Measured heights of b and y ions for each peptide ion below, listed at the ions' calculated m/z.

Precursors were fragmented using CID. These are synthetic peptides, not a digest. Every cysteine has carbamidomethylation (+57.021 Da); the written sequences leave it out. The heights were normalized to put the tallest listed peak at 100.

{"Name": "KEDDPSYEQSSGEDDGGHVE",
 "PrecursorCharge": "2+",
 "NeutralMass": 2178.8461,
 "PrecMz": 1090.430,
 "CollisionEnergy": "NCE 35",
 "peakList": [[373.172,6,"b3"],[384.188,3,"y3"],[441.209,1,"y4"],[488.199,56,"b4"],[498.231,12,"y5"],[613.258,10,"y6"],[672.284,2,"b6"],[728.285,6,"y7"],[835.347,12,"b7"],[841.819,5,"b15^2"],[846.835,5,"y16^2"],[857.327,2,"y8"],[904.348,1,"y17^2"],[914.349,10,"y9"],[961.862,2,"y18^2"],[964.389,15,"b8"],[967.370,49,"b18^2"],[1001.381,13,"y10"],[1016.904,55,"b19^2"],[1026.383,9,"y19^2"],[1179.480,7,"b10"],[1216.471,6,"y12"],[1266.512,6,"b11"],[1323.534,2,"b12"],[1345.514,14,"y13"],[1452.576,6,"b13"],[1508.577,5,"y14"],[1567.603,16,"b14"],[1595.609,3,"y15"],[1682.630,22,"b15"],[1692.662,100,"y16"],[1739.651,2,"b16"],[1796.673,5,"b17"],[1807.689,7,"y17"],[1922.716,2,"y18"]]}

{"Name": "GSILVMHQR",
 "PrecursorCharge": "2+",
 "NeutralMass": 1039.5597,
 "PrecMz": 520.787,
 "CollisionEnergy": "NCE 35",
 "peakList": [[175.119,4,"y1"],[258.145,16,"b3"],[286.142,5,"y4^2"],[303.178,24,"y2"],[335.676,6,"y5^2"],[371.229,23,"b4"],[392.218,41,"y6^2"],[440.236,44,"y3"],[448.760,23,"y7^2"],[470.297,15,"b5"],[492.276,5,"y8^2"],[571.277,100,"y4"],[601.338,5,"b6"],[670.345,94,"y5"],[738.397,21,"b7"],[783.429,36,"y6"],[866.455,7,"b8"],[896.513,1,"y7"]]}

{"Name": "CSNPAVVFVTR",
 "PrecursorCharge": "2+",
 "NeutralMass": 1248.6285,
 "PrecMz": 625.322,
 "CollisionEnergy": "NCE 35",
 "peakList": [[248.070,21,"b2"],[276.167,9,"y2"],[311.190,2,"y5^2"],[360.724,2,"y6^2"],[362.113,26,"b3"],[375.235,13,"y3"],[444.769,7,"y8^2"],[459.166,3,"b4"],[501.790,9,"y9^2"],[522.303,49,"y4"],[530.203,10,"b5"],[545.306,3,"y10^2"],[621.372,24,"y5"],[629.271,1,"b6"],[720.440,17,"y6"],[728.340,28,"b7"],[791.477,6,"y7"],[875.408,7,"b8"],[888.530,100,"y8"],[974.476,7,"b9"],[1002.573,31,"y9"],[1075.524,3,"b10"],[1089.605,1,"y10"]]}

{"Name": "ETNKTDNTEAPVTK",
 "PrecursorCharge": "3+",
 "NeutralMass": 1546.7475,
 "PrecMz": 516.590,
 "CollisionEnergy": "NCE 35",
 "peakList": [[222.644,4,"y4^2"],[231.098,6,"b2"],[248.160,17,"y2"],[258.163,8,"y5^2"],[322.684,8,"y6^2"],[345.140,2,"b3"],[347.229,6,"y3"],[373.208,38,"y7^2"],[402.180,4,"b7^2"],[430.230,28,"y8^2"],[444.282,87,"y4"],[452.704,21,"b8^2"],[487.743,4,"y9^2"],[538.267,17,"y10^2"],[552.744,4,"b10^2"],[602.314,8,"y11^2"],[644.361,100,"y6"],[650.804,8,"b12^2"],[659.336,13,"y12^2"],[689.310,4,"b6"],[701.328,2,"b13^2"],[709.860,2,"y13^2"],[745.409,19,"y7"],[803.353,2,"b7"],[859.452,2,"y8"]]}

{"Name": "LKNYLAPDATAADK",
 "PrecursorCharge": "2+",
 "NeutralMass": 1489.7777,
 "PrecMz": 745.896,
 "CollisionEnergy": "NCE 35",
 "peakList": [[242.186,4,"b2"],[262.140,2,"y2"],[333.177,2,"y3"],[346.167,1,"y7^2"],[356.229,7,"b3"],[404.214,4,"y4"],[493.769,1,"b9^2"],[505.262,3,"y5"],[519.293,16,"b4"],[568.285,2,"y11^2"],[576.299,15,"y6"],[615.330,9,"b12^2"],[625.307,2,"y12^2"],[632.377,41,"b5"],[672.843,3,"b13^2"],[689.354,13,"y13^2"],[691.326,9,"y7"],[703.414,62,"b6"],[788.378,100,"y8"],[800.466,2,"b7"],[859.416,87,"y9"],[915.493,11,"b8"],[972.500,54,"y10"],[986.531,1,"b9"],[1087.578,2,"b10"],[1135.563,20,"y11"],[1158.615,3,"b11"],[1229.652,3,"b12"],[1249.606,56,"y12"],[1344.679,10,"b13"]]}

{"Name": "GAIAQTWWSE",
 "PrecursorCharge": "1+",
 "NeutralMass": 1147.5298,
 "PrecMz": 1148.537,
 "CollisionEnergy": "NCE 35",
 "peakList": [[421.172,2,"y3"],[441.246,1,"b5"],[542.293,11,"b6"],[607.251,5,"y4"],[708.299,13,"y5"],[728.373,37,"b7"],[836.357,12,"y6"],[907.394,22,"y7"],[914.452,100,"b8"],[1001.484,59,"b9"],[1020.479,16,"y8"],[1091.516,4,"y9"]]}

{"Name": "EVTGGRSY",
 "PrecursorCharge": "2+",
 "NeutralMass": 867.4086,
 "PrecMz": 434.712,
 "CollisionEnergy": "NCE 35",
 "peakList": [[182.081,10,"y1"],[229.118,9,"b2"],[269.113,14,"y2"],[270.132,2,"y5^2"],[320.656,82,"y6^2"],[330.166,3,"b3"],[344.175,2,"b7^2"],[370.190,2,"y7^2"],[387.187,1,"b4"],[425.214,100,"y3"],[482.236,14,"y4"],[539.257,36,"y5"],[640.305,30,"y6"],[687.342,1,"b7"]]}

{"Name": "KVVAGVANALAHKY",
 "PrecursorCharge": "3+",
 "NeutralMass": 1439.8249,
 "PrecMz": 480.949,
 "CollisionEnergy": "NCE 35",
 "peakList": [[182.081,5,"y1"],[199.642,1,"b4^2"],[228.171,3,"b2"],[259.640,2,"y4^2"],[310.176,14,"y2"],[313.205,2,"b7^2"],[316.182,6,"y5^2"],[327.239,4,"b3"],[351.700,5,"y6^2"],[370.227,4,"b8^2"],[398.276,5,"b4"],[405.745,14,"b9^2"],[408.722,10,"y7^2"],[444.240,12,"y8^2"],[447.235,13,"y3"],[455.298,6,"b5"],[462.287,3,"b10^2"],[518.272,24,"y4"],[522.285,14,"y10^2"],[554.366,12,"b6"],[557.804,16,"y11^2"],[566.335,13,"b12^2"],[607.338,90,"y12^2"],[625.403,7,"b7"],[630.383,23,"b13^2"],[631.356,25,"y5"],[656.872,100,"y13^2"],[702.393,6,"y6"],[739.446,6,"b8"],[810.483,8,"b9"],[816.436,6,"y7"],[887.473,4,"y8"],[994.604,1,"b11"],[1043.563,1,"y10"],[1114.600,1,"y11"]]}

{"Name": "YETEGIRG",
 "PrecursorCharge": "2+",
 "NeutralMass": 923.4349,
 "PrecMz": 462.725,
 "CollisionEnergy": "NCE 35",
 "peakList": [[232.140,6,"y2"],[266.148,4,"y5^2"],[293.113,55,"b2"],[316.672,3,"y6^2"],[345.224,3,"y3"],[394.161,6,"b3"],[402.246,17,"y4"],[425.209,4,"b7^2"],[523.203,4,"b4"],[531.289,12,"y5"],[632.336,100,"y6"],[693.309,3,"b6"],[761.379,4,"y7"]]}

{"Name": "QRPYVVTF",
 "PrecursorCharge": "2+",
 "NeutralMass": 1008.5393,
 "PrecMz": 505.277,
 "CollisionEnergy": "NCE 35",
 "peakList": [[166.086,18,"y1"],[267.134,54,"y2"],[285.167,4,"b2"],[322.679,3,"b5^2"],[366.202,14,"y3"],[372.214,6,"b6^2"],[422.737,100,"b7^2"],[465.271,3,"y4"],[545.283,3,"b4"],[644.352,26,"b5"],[725.387,4,"y6"],[743.420,74,"b6"],[844.468,34,"b7"]]}

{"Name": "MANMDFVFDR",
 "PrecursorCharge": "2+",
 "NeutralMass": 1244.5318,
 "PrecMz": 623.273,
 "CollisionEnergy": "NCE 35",
 "peakList": [[175.119,1,"y1"],[203.085,8,"b2"],[290.146,11,"y2"],[317.128,29,"b3"],[437.214,76,"y3"],[448.168,16,"b4"],[465.213,1,"y7^2"],[522.234,31,"y8^2"],[536.283,44,"y4"],[557.753,11,"y9^2"],[563.195,33,"b5"],[683.351,62,"y5"],[710.264,14,"b6"],[798.378,100,"y6"],[809.332,21,"b7"],[929.419,41,"y7"],[956.400,7,"b8"],[1043.462,78,"y8"],[1071.427,5,"b9"],[1114.499,19,"y9"]]}